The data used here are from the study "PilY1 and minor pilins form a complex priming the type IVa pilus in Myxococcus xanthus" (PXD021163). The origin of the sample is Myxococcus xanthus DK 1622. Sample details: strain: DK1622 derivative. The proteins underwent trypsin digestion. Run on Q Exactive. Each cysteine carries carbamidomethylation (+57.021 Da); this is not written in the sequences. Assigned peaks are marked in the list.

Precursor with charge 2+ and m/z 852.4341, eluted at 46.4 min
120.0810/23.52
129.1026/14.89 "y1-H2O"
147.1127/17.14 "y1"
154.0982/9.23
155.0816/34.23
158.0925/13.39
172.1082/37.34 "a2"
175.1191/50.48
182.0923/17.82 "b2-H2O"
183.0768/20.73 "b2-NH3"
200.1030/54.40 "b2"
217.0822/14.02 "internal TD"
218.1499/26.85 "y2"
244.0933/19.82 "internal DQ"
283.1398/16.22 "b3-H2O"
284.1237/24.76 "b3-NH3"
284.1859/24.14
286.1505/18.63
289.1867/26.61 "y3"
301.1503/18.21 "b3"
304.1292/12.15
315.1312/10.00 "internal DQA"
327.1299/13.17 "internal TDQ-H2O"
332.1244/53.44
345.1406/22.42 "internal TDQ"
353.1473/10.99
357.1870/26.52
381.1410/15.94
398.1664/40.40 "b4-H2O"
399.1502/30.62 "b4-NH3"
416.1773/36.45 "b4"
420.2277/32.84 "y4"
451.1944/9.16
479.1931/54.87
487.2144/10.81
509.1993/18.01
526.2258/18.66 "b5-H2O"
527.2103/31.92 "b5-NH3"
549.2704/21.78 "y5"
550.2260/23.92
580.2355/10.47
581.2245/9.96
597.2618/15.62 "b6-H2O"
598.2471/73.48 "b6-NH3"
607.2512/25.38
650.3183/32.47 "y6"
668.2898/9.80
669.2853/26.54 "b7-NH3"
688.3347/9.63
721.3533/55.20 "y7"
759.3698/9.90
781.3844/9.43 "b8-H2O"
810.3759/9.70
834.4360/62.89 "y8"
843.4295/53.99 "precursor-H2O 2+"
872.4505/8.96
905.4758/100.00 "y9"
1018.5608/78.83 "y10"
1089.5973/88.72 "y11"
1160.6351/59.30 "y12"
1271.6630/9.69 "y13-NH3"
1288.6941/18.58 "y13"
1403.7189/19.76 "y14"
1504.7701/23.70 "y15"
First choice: QATDQAALALATEMAAK [high]
Mods: none
Elemental formula: C71H122N20O26S
Matched intensity: 72%
From protein: Lipoprotein (MXAN_4900, Q1D2R6)
Protein's organism: Myxococcus xanthus
Order not fixed by the main ion series: Q1-A2